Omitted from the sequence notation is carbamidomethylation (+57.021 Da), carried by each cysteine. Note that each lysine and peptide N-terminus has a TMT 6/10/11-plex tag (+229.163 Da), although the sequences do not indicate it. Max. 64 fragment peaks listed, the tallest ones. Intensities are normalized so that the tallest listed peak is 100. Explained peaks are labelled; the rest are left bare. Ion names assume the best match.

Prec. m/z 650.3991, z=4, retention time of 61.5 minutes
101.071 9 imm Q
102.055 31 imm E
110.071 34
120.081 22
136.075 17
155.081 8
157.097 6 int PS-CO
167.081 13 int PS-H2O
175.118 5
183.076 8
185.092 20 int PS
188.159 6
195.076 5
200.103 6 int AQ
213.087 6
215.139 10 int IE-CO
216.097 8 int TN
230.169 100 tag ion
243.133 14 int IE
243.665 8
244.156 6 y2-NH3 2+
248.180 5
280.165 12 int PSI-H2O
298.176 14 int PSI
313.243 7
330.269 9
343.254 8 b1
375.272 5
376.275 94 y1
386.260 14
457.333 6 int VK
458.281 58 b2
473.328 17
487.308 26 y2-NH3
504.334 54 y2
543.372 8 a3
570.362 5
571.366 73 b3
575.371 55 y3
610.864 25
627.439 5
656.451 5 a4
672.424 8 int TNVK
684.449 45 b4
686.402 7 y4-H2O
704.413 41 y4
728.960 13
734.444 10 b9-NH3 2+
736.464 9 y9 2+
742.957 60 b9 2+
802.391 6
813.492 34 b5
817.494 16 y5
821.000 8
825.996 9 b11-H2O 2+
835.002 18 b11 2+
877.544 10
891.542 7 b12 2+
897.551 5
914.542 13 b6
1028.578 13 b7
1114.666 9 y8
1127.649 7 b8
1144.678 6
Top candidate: LDIIETNVKPSILEAQK
Assignment confidence: 0.99
Alternatives: none
Chemical formula: C109[13C]12H207N24[15N]3O34
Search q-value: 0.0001
From protein: Elongator complex protein 1 (ELP1, O95163)
Location: 1102-1118
Organism: Homo sapiens
Order not shown by the fragments: P10-S11

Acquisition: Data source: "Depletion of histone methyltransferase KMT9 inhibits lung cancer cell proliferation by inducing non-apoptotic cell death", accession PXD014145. Organism: Homo sapiens. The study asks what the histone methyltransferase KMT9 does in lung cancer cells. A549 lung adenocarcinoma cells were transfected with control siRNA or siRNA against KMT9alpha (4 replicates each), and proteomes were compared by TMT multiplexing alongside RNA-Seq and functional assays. Experimental condition: strain: A549; material: cells; time: 3 days after transfection; medium: DMEM with 10% fetal calf serum; mixed conditions: siControl and siKMT9alpha knock-down, 4 replicates each. Cleaved with trypsin. The fragmentation method was HCD, and the measurements were made on Q Exactive.